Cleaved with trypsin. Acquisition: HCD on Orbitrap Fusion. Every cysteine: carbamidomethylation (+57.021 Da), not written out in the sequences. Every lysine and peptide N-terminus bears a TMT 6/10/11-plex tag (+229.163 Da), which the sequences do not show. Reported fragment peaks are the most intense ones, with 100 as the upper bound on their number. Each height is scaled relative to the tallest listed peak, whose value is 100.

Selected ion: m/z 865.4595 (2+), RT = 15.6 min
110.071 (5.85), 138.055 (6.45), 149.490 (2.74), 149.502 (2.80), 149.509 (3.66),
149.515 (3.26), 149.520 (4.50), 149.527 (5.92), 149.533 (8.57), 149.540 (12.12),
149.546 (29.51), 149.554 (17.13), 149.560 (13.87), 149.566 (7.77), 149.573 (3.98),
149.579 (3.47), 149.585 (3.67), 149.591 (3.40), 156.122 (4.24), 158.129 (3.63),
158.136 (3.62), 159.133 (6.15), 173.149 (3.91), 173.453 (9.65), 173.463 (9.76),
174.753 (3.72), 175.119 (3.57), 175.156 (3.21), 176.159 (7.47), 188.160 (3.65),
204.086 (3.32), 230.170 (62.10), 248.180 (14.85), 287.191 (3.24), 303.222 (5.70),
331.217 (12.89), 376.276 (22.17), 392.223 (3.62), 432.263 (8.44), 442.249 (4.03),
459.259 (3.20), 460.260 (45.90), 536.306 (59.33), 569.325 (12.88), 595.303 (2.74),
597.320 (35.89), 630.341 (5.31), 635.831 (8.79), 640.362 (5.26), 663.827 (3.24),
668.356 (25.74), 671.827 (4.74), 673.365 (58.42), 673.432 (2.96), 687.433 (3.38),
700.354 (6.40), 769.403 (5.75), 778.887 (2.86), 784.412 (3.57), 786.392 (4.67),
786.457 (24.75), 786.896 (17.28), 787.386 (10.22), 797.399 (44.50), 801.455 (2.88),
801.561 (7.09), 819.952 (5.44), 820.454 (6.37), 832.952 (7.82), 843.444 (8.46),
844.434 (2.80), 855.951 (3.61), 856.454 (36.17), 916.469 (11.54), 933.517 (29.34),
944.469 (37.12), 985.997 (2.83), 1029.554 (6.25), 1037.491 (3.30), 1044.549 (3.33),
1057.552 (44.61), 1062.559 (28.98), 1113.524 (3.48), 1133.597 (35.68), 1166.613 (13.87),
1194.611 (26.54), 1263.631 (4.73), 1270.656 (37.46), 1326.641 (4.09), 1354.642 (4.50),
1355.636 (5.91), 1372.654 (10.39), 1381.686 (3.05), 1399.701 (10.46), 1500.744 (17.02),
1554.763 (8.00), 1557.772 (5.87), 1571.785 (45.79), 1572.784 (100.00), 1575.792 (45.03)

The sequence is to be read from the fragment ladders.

The precursor at m/z 865.4595, charge 2+, has a neutral mass of 1728.904 Da.

y ions in order from the C-terminus, measured from water plus a proton (19.018):
y1 376.276: +357.258 = K(+229.16)
y2 536.306: +160.030 = C(+57.02)
y3 673.365: +137.059 = H
y4 786.457: +113.092 = L/I
y5 933.517: +147.060 = F
y6 1062.559: +129.042 = E
y7 1133.597: +71.038 = A
y8 1270.656: +137.059 = H
y9 1399.701: +129.045 = E
Gap from the last y ion to MH+: 330.21 = T with the terminal +229.16

Starting from a proton (1.007), the b series reads from the N-terminus:
b1 331.217: +330.210 = T with the terminal +229.16
b2 460.260: +129.043 = E
b3 597.320: +137.060 = H
b4 668.356: +71.036 = A
b5 797.399: +129.043 = E
b6 944.469: +147.070 = F
b7 1057.552: +113.083 = L/I
b8 1194.611: +137.059 = H
b9 1354.642: +160.031 = C(+57.02)
From the last b ion to the whole peptide (MH+ - H2O): 357.26 = K(+229.16)

Result: TEHAEFLHCK, 1728.902 Da (calculated). The steps do not tell L from I, so the letters chosen there are not shown by the ladders.

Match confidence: almost certain, 99%
Peaks accounted for:
110.071  Imm-H
230.170  cleaved tag
303.222  a1
331.217  b1
376.276  y1
432.263  a2
442.249  b2-H2O
460.260  b2
536.306  y2
569.325  a3
597.320  b3
635.831  y8²⁺
640.362  a4
668.356  b4
673.365  y3
700.354  y9²⁺
769.403  a5
786.457  y4
797.399  b5
856.454  precursor-H2O²⁺
916.469  a6
933.517  y5
944.469  b6
1029.554  a7
1044.549  y6-H2O
1057.552  b7
1062.559  y6
1133.597  y7
1166.613  a8
1194.611  b8
1270.656  y8
1326.641  a9
1354.642  b9
1355.636  b9+i
1381.686  y9-H2O
1399.701  y9